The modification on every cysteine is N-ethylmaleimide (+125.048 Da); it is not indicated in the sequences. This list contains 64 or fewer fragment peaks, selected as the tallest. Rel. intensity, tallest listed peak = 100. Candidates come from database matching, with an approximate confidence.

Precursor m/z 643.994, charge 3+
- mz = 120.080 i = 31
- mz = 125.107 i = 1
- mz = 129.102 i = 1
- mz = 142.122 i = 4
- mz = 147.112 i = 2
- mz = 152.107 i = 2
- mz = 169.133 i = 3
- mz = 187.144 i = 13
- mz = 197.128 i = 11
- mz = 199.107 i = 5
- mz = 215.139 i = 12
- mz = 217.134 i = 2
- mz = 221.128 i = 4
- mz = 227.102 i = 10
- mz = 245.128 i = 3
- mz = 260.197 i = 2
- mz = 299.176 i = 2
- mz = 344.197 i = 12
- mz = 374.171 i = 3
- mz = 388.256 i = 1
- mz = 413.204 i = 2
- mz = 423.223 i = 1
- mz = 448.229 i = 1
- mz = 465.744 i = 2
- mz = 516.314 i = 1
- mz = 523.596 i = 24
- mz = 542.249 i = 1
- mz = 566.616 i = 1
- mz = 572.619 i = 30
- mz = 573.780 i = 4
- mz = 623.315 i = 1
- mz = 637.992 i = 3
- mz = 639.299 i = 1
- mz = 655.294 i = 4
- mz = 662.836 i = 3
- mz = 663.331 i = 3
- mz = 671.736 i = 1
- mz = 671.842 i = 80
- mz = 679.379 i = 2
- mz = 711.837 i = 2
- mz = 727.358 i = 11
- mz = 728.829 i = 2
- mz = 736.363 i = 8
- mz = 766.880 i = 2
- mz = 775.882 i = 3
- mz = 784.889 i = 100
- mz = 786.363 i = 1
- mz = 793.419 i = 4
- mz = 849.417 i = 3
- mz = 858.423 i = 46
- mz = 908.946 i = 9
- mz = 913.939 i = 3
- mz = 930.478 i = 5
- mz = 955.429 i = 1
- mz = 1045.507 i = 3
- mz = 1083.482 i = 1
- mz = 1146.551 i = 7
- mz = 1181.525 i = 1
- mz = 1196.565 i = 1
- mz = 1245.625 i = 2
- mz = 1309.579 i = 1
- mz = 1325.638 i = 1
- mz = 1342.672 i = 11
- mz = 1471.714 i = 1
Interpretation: LTFPEPVTDHNYQQLK - almost certain
Formula: C88H132N22O27 | Theoretical neutral mass: 1928.9632 Da | Explained intensity: 92% | Backbone bonds with an ion: 15 of 15 | Precursor neutral mass: 1928.960 Da
Assignments:
- mz = 120.080 i = 31 annotation = Imm-F
- mz = 125.107 i = 1 annotation = ?
- mz = 129.102 i = 1 annotation = y1-H2O
- mz = 142.122 i = 4 annotation = ?
- mz = 147.112 i = 2 annotation = y1
- mz = 152.107 i = 2 annotation = ?
- mz = 169.133 i = 3 annotation = ?
- mz = 187.144 i = 13 annotation = a2
- mz = 197.128 i = 11 annotation = b2-H2O
- mz = 199.107 i = 5 annotation = int PE-CO
- mz = 215.139 i = 12 annotation = b2
- mz = 217.134 i = 2 annotation = int FP-CO
- mz = 221.128 i = 4 annotation = ?
- mz = 227.102 i = 10 annotation = int PE
- mz = 245.128 i = 3 annotation = int FP
- mz = 260.197 i = 2 annotation = y2
- mz = 299.176 i = 2 annotation = ?
- mz = 344.197 i = 12 annotation = b3-H2O
- mz = 374.171 i = 3 annotation = int FPE
- mz = 388.256 i = 1 annotation = y3
- mz = 413.204 i = 2 annotation = int PVTD
- mz = 423.223 i = 1 annotation = int PEPV
- mz = 448.229 i = 1 annotation = ?
- mz = 465.744 i = 2 annotation = y7++
- mz = 516.314 i = 1 annotation = y4
- mz = 523.596 i = 24 annotation = y13+++
- mz = 542.249 i = 1 annotation = ?
- mz = 566.616 i = 1 annotation = ?
- mz = 572.619 i = 30 annotation = y14+++
- mz = 573.780 i = 4 annotation = y9++
- mz = 623.315 i = 1 annotation = y10++
- mz = 637.992 i = 3 annotation = p-H2O+++
- mz = 639.299 i = 1 annotation = int PEPVTD
- mz = 655.294 i = 4 annotation = ?
- mz = 662.836 i = 3 annotation = y11-H2O++
- mz = 663.331 i = 3 annotation = y11-NH3++
- mz = 671.736 i = 1 annotation = ?
- mz = 671.842 i = 80 annotation = y11++
- mz = 679.379 i = 2 annotation = y5
- mz = 711.837 i = 2 annotation = ?
- mz = 727.358 i = 11 annotation = y12-H2O++
- mz = 728.829 i = 2 annotation = ?
- mz = 736.363 i = 8 annotation = y12++
- mz = 766.880 i = 2 annotation = ?
- mz = 775.882 i = 3 annotation = y13-H2O++
- mz = 784.889 i = 100 annotation = y13++
- mz = 786.363 i = 1 annotation = ?
- mz = 793.419 i = 4 annotation = y6
- mz = 849.417 i = 3 annotation = y14-H2O++
- mz = 858.423 i = 46 annotation = y14++
- mz = 908.946 i = 9 annotation = y15++
- mz = 913.939 i = 3 annotation = ?
- mz = 930.478 i = 5 annotation = y7
- mz = 955.429 i = 1 annotation = ?
- mz = 1045.507 i = 3 annotation = y8
- mz = 1083.482 i = 1 annotation = ?
- mz = 1146.551 i = 7 annotation = y9
- mz = 1181.525 i = 1 annotation = ?
- mz = 1196.565 i = 1 annotation = ?
- mz = 1245.625 i = 2 annotation = y10
- mz = 1309.579 i = 1 annotation = ?
- mz = 1325.638 i = 1 annotation = y11-NH3
- mz = 1342.672 i = 11 annotation = y11
- mz = 1471.714 i = 1 annotation = y12

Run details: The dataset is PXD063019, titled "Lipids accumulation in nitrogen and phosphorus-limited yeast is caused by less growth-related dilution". Species in the dataset: Yarrowia lipolytica and Rhodotorula toruloides. Sample details: strain: IFO0880; material: cells; method: label-free data-dependent acquisition, Orbitrap Fusion Lumos. Proteolytic enzyme: trypsin. Ions fragmented via HCD.